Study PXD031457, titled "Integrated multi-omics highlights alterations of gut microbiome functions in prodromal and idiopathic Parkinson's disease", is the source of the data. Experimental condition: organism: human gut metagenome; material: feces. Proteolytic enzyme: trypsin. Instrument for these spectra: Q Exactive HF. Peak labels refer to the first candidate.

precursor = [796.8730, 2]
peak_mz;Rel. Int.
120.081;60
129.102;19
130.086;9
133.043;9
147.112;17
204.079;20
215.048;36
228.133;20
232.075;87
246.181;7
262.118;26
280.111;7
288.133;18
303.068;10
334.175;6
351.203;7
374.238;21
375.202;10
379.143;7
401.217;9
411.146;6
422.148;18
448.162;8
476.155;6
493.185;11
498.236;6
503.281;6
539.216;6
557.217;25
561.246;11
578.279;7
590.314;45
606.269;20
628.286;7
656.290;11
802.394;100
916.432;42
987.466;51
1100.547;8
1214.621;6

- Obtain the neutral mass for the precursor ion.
  1591.731 Da, obtained as 2 × (m/z − 1.00728).

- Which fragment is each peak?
  147.112 -> y1 +K; 246.181 -> y2 +V; 374.238 -> y3 +Q; 503.281 -> y4 +E; 590.314 -> y5 +S; 802.394 -> y7 +PD; 916.432 -> y8 +N; 987.466 -> y9 +A; 1100.547 -> y10 +L; 232.075 -> b2 +AC(cam); 379.143 -> b3 +F; 493.185 -> b4 +N; 606.269 -> b5 +L; 129.102 -> y1-H2O; 130.086 -> y1-NH3; 476.155 -> b4-NH3; 204.079 -> a2; 228.133 -> int(NL); 262.118 -> int(FN); 375.202 -> int(FNL); 422.148 -> int(C(cam)FN); 557.217 -> int(PDSEQ); 656.290 -> int(PDSEQV); 120.081 -> immonium F; 133.043 -> immonium C(cam)

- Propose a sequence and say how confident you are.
  AC(cam)FNLANPDSEQVK [99%]

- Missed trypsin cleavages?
  None.